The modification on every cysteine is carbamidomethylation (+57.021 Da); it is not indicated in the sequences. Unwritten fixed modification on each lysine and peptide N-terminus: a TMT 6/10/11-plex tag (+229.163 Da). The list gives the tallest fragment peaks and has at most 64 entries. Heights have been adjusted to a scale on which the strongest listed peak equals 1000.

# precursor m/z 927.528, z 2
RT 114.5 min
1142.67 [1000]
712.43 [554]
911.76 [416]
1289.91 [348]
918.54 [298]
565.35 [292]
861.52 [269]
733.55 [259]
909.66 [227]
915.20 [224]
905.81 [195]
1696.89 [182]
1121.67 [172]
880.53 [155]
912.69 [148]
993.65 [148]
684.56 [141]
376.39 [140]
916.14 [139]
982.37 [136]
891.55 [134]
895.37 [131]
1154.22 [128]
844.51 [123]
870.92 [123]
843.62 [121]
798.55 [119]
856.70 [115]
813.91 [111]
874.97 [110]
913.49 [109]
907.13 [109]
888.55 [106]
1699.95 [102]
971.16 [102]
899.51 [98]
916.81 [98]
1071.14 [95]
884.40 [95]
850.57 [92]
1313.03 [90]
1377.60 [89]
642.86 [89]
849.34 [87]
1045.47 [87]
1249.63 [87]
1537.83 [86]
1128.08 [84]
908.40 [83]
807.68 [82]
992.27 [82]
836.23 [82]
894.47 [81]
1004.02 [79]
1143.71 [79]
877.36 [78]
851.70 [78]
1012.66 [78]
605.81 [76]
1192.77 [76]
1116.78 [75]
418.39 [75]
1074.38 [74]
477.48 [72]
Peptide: STFFPALQGAQTK - 0.99
Mods: only the fixed ones; Formula: C80[13C]8H138N18[15N]2O23; Explained intensity: 43%; Observed mass: 1853.041 Da
Marked peaks:
y(1) 376.39
y(2) 477.48
y(5) 733.55
y(6) 861.52
y(9) 1142.67
y(10) 1289.91
y(12) 1537.83
b(2) 418.39
b(3) 565.35
b(4) 712.43
b(6) 880.53
b(7) 993.65
b(8) 1121.67
b(10) 1249.63
y(6)-NH3 844.51
precursor-H2O^2 918.54
y(9) 13C 1143.71

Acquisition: Material from Homo sapiens was analysed. Protein cleavage by trypsin. Instrument and fragmentation method: Orbitrap Fusion Lumos, CID. Fragment m/z values are accurate only to about 0.5.